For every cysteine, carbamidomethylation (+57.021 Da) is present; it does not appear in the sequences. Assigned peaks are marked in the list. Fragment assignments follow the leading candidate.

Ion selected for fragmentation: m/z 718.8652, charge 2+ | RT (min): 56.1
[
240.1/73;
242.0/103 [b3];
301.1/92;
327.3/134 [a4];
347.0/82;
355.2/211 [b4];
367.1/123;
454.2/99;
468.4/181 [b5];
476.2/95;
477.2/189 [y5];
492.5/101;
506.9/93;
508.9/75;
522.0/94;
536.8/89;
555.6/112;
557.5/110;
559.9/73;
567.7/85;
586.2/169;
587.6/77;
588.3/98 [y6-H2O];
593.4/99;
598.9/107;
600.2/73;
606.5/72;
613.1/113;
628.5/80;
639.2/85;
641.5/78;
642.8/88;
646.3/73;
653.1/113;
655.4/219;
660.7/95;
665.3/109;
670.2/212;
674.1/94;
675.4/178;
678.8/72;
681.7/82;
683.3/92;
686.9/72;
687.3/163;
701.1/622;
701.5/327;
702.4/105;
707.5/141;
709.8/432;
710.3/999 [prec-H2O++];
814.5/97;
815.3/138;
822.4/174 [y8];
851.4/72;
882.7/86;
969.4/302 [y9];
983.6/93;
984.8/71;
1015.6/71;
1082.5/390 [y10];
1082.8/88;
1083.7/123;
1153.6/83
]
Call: GAIILM[Oxidation]DTETGATK 99%
Molecular formula: C60H105N15O23S
Error: -4.9 ppm
Explained intensity: 30%
Protein: Vacuolar import/degradation Vid27 C-terminal domain-containing protein (AB1Y20_023467, A0AB34JGH0)
Taxon: Prymnesium parvum
Residues whose order the peaks leave open: G1-I3, D7-E9, T10-K14

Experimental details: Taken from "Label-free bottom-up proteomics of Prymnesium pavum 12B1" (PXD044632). The biological material was derived from Prymnesium parvum. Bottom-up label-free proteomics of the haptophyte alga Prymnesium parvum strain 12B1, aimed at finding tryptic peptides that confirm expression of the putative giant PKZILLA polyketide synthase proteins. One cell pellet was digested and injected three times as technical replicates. Sample details: strain: 12B1; material: lyophilized cell pellet; extract: tryptic peptides (urea/SDS lysate). Peptides were generated by digestion with trypsin. Fragment spectra were generated by CID and measured on Orbitrap Fusion. MS2 resolution: low (0.5 m/z tolerance).